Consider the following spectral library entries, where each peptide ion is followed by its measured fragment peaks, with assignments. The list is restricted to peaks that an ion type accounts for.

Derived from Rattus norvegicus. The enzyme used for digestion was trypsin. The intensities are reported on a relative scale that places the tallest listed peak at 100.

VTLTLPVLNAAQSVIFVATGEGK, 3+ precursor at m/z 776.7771
101.071 26 Q immonium
120.081 59 F immonium
129.102 42 y1-H2O
130.086 17 y1-NH3
147.113 34 y1
169.133 65 int. PV-CO
173.128 59 a2
183.113 38 b2-H2O
185.165 13 int. VL-CO
186.087 23 int. NA
186.123 14 y2-H2O
187.071 13 int. GE
187.108 17 y2-NH3
187.144 40 int. TL-CO
197.128 100 int. PV
201.123 59 b2
204.134 72 y2
213.160 17 int. VL
215.139 49 int. TL
216.098 12 int. QS
219.149 17 int. FV-CO
228.134 24 int. LN
233.164 16 int. IF-CO
247.143 16 int. FV
261.160 24 int. IF
296.197 51 b3-H2O
298.176 51 int. TLT-H2O
300.191 11 int. SVI
310.212 39 int. LPV
314.207 21 b3
315.166 33 y3-H2O
316.186 15 int. TLT
333.177 19 y3
360.227 16 int. VIF
370.208 12 int. LNAA
390.198 61 y4
397.245 86 b4-H2O
411.260 37 int. TLPV
415.254 34 b4
424.255 35 int. PVLN
491.246 67 y5
495.293 30 int. PVLNA
510.328 39 b5-H2O
528.338 17 b5
562.283 100 y6
566.328 18 int. PVLNAA
661.351 46 y7
808.418 81 y8
921.504 70 y9
1107.600 18 y11
1235.663 11 y12
Match confidence: firm, 99%